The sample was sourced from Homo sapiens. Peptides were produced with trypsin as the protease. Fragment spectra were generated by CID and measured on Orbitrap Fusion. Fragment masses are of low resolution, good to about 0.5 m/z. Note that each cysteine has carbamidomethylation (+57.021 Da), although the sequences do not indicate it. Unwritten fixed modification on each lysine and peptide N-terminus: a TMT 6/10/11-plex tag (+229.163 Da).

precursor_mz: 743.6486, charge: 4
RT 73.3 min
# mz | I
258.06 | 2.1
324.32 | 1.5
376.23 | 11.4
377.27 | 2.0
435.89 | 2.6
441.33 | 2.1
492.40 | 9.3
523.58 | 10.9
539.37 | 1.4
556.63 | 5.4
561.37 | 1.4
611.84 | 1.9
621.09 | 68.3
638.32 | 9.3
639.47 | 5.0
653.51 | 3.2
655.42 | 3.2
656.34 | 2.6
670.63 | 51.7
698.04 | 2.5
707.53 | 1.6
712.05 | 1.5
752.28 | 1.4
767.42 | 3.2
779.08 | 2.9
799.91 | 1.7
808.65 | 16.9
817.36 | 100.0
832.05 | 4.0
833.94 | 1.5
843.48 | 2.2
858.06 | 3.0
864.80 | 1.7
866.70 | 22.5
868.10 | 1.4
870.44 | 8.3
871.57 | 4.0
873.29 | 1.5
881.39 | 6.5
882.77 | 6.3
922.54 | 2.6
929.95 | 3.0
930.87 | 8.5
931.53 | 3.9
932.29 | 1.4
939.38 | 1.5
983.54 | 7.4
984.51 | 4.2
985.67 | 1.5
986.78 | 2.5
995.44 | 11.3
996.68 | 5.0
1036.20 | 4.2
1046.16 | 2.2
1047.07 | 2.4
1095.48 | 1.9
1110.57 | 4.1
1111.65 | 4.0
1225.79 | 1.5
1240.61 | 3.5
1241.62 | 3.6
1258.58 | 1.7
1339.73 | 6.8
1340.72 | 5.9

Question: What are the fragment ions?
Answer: 376.23: y1 +K, 523.58: y2 +F, 638.32: y3 +D, 767.42: y4 +E, 881.39: y5 +N, 441.33: y5++, 655.42: y9++, 817.36: y12++ +PIL, 866.70: y13++ +V, 930.87: y14++ +E, 995.44: y15++ +Q, 870.44: b5, 983.54: b6 +L, 492.40: b6++, 1240.61: b8 +QE, 621.09: b8++, 1339.73: b9 +V, 670.63: b9++, 832.05: b12++ +PIL, 882.77: b13++ +T, 1046.16: b16++ +LDV, 377.27: y1 iso1, 639.47: y3 iso1, 871.57: b5 iso1, 984.51: b6 iso1, 1340.72: b9 iso1

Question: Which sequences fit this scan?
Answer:
* TNFDYLQEVPILTLDVNEDFK | 0.99

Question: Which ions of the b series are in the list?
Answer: b5, b6, b8, b9, b12, b13 and b16.

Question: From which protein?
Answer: Deoxycytidine kinase (DCK, P27707), residues 223 to 243.

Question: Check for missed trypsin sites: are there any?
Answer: Count: 0.